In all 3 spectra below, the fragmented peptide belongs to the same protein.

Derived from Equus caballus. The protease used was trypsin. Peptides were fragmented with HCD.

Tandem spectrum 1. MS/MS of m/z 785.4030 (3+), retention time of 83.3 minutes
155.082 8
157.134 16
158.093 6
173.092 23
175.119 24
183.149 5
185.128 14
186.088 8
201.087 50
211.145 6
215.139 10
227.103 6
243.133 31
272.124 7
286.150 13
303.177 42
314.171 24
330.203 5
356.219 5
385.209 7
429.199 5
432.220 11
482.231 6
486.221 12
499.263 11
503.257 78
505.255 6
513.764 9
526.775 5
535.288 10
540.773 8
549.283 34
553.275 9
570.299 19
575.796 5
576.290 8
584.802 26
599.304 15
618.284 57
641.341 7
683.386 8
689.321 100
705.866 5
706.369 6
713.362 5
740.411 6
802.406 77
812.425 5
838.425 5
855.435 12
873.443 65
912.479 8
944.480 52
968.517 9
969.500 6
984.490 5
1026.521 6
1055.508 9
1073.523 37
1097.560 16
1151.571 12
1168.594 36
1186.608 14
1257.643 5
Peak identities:
689.321	y6
503.257	y4
802.406	y7
873.443	y8
618.284	y5
944.480	y9
201.087	b2
303.177	y2
1073.523	y10
1168.594	b12
549.283	b11(2+)
243.133	internal EI
584.802	b12(2+)
314.171	b3
175.119	y1
173.092	a2
157.134	internal AL-CO
1097.560	b11
599.304	b6
185.128	internal AL
1186.608	y11
286.150	y2-NH3
855.435	y8-H2O
486.221	b5
1151.571	b12-NH3
432.220	y3
215.139	internal EI-CO
513.764	b10(2+)
1055.508	y10-H2O
186.088	internal GQ
576.290	b12-NH3(2+)
540.773	b11-NH3(2+)
912.479	b9
641.341	b13(2+)
385.209	internal AALE
272.124	internal EAA
505.255	b10-NH3(2+)
706.369	b14(2+) isotope
158.093	y1-NH3
1026.521	b10
575.796	b12-H2O(2+)
1257.643	y12
705.866	b14(2+)
429.199	b4
Matches:
1) AEIDGLKGQNAALEAAIADAEQR (99%)

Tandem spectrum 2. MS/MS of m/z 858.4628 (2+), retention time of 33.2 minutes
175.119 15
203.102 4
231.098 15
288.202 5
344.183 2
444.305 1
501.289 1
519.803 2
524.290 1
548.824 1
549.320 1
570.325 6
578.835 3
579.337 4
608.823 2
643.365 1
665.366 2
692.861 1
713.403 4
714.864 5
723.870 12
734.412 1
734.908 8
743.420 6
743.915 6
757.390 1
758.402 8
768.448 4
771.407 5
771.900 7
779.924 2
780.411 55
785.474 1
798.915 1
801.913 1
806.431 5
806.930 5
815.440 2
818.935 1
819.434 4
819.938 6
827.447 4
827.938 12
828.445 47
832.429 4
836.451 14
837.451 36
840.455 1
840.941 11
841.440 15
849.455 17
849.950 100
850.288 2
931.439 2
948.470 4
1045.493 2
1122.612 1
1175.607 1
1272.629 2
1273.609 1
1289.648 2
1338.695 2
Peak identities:
849.950	precursor-NH3(2+)
849.455	precursor-H2O(2+)
175.119	y1
231.098	b2
734.908	y12-NH3(2+)
743.915	y12(2+) isotope
743.420	y12(2+)
570.325	y9-NH3(2+)
771.407	b13(2+)
714.864	b12(2+)
288.202	y2
203.102	a2
579.337	y9(2+) isotope
768.448	y6-NH3
578.835	y9(2+)
1272.629	b11
344.183	b3
931.439	b8
519.803	y8-NH3(2+)
1045.493	b9
734.412	y12-H2O(2+)
785.474	y6
643.365	y10(2+)
444.305	y3
Matches:
1) TEISETNRNINRLR (99%)

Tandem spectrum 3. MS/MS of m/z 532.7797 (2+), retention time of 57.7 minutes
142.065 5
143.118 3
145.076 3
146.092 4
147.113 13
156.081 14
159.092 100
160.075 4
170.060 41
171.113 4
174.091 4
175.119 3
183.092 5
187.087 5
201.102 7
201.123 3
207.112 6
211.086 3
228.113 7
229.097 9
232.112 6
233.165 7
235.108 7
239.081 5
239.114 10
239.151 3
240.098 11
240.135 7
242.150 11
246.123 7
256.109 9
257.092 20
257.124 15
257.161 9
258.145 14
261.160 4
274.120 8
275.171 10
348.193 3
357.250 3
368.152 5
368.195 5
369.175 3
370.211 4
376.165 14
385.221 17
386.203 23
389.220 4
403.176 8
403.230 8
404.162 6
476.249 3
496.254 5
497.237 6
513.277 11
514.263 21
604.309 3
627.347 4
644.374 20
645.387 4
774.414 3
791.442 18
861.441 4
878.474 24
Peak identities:
159.092	imm. W
878.474	y7
386.203	y3-NH3
514.263	y4-NH3
644.374	y5
791.442	y6
385.221	y3-H2O
257.124	internal QQ
258.145	y2-NH3
147.113	y1
242.150	internal LQ
513.277	y4-H2O
275.171	y2
256.109	b2-H2O
257.161	y2-H2O
403.230	y3
274.120	b2
403.176	b3-H2O
235.108	internal SF
233.165	internal FL-CO
246.123	a2
207.112	internal SF-CO
389.220	internal FLQ
370.211	internal LQQ
261.160	internal FL
627.347	y5-NH3
861.441	y7-NH3
476.249	internal SFLQ
774.414	y6-NH3
348.193	internal SFL
Matches:
1) WSFLQQQK (99%)

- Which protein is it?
  Keratin, type II cytoskeletal 8 (KRT8, A0A5F5PVN6).

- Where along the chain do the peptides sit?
  WSFLQQQK (129-136), TEISETNRNINRLR (311-324), AEIDGLKGQNAALEAAIADAEQR (325-347).

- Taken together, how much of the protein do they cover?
  45 of the 513 residues, or 9%.